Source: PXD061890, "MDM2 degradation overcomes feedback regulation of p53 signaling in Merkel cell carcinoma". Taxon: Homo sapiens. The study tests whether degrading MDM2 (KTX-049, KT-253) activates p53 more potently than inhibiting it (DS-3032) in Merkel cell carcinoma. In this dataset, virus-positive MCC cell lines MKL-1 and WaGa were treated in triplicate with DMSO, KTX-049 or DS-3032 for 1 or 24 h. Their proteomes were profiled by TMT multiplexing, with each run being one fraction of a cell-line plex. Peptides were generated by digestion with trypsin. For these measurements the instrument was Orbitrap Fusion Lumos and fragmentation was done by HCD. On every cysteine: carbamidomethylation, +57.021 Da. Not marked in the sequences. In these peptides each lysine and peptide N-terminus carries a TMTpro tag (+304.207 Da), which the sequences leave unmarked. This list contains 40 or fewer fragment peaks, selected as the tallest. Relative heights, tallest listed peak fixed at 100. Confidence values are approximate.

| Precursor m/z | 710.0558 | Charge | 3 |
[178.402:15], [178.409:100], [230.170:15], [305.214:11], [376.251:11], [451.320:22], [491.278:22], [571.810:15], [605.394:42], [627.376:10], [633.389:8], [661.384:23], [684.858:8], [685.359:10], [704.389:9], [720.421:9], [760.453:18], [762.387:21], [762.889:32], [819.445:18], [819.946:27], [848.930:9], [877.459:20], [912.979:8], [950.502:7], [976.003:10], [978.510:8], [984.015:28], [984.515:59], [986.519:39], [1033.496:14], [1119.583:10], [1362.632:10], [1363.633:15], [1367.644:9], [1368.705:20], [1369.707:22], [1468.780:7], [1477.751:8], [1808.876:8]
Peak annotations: 451.32: y1; 605.39: y3; 571.81: y7²⁺; 1368.71: y9; 684.86: y9²⁺; 819.45: y12²⁺; 376.25: b1; 491.28: b2; 661.38: b4; 760.45: b5; 633.39: a4; 305.21: cleaved tag; 685.36: y9²⁺+i; 819.95: y12²⁺+i; 1369.71: y9+i
Peptide: ADGIVPETWIDGPK with a sodium ion in place of a proton (+21.982 Da) (unlocalised) [90%]